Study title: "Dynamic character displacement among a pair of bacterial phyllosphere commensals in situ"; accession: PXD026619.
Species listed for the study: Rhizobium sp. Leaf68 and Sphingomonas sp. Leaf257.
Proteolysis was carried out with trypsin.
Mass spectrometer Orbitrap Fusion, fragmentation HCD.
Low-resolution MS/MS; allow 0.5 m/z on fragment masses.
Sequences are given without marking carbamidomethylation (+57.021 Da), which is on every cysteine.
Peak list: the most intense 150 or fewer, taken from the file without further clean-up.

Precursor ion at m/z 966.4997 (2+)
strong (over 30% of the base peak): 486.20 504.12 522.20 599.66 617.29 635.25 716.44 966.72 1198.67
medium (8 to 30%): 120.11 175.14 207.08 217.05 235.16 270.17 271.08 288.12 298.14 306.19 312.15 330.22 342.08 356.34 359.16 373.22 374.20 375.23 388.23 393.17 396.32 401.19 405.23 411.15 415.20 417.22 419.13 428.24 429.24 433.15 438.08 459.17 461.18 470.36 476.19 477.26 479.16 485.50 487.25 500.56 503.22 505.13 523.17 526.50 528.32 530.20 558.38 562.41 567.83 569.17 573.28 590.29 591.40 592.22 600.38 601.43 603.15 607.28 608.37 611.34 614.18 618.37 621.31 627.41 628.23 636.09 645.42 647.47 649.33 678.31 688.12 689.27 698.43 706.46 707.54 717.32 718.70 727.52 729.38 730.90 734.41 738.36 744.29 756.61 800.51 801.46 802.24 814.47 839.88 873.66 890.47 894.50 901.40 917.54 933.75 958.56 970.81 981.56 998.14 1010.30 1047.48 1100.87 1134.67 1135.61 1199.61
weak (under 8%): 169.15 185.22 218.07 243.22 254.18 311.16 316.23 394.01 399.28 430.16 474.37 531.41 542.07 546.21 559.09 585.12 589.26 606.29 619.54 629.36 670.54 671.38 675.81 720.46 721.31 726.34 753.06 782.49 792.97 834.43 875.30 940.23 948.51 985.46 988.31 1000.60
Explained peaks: 729.38 y6 | 800.51 y7 +A | 901.40 y8 +T | 1000.60 y9 +V | 1198.67 y11 +PT | 599.66 y11++ | 235.16 b2 +SF | 306.19 b3 +A | 393.17 b4 +S | 621.31 b6 +DL | 734.41 b7 +I | 782.49 y7-H2O | 217.05 b2-H2O | 288.12 b3-H2O | 375.23 b4-H2O | 716.44 b7-H2O | 207.08 a2 | 120.11 F immonium | 717.32 b7-H2O 13C | 1199.61 y11 13C
Ranking: {"SFASDLIPTVTAHLNM[Oxidation]AK": "confident"}
Modified residues: oxidation on M16
Elemental formula: C85H138N22O27S
Precursor mass error: +1.3 ppm
Explained intensity: 21%
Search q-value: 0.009
Protein: DUF4142 domain-containing protein (N4G62_18430, A0ABU5LVP1)
Position in protein: 103-120
Measured neutral mass: 1930.985 Da
Order not shown by the fragments: S1-F2, D5-L6, P8-T9, H13-K18